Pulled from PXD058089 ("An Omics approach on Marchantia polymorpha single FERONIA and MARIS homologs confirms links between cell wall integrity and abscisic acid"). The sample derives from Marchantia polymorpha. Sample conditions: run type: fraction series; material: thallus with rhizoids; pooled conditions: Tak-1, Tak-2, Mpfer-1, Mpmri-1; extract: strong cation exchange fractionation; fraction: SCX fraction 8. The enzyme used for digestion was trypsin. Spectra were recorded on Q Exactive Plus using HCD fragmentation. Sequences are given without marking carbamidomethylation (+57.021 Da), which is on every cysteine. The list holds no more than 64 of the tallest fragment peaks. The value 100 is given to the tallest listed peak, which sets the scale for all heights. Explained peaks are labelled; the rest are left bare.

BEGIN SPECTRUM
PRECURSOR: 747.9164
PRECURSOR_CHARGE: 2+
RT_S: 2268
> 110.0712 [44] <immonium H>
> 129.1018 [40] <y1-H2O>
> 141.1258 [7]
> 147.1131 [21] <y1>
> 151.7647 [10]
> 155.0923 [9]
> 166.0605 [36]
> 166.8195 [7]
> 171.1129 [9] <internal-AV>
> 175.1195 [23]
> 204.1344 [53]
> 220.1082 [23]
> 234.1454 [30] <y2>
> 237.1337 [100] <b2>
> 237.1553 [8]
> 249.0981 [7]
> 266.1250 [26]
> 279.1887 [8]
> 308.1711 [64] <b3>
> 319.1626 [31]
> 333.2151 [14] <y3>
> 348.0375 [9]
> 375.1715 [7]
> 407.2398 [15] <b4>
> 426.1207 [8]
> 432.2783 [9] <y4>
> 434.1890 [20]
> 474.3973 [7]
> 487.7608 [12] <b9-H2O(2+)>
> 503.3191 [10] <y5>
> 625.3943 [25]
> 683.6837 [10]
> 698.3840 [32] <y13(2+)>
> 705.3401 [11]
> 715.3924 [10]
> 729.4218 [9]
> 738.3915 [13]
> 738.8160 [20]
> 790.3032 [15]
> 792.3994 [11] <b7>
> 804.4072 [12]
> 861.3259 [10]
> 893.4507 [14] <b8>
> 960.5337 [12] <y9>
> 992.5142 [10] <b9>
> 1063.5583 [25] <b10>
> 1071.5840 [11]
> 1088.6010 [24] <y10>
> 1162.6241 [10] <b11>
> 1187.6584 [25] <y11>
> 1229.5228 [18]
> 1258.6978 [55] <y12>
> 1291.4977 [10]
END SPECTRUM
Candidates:
1. VHAVQQETVAVVSK, 99%
Modifications: none
Molecular formula: C65H111N19O21
Theoretical neutral mass: 1493.8202 Da
Precursor error: -1.3 ppm
Explained intensity: 55%
Backbone bonds with an ion: 12 of 13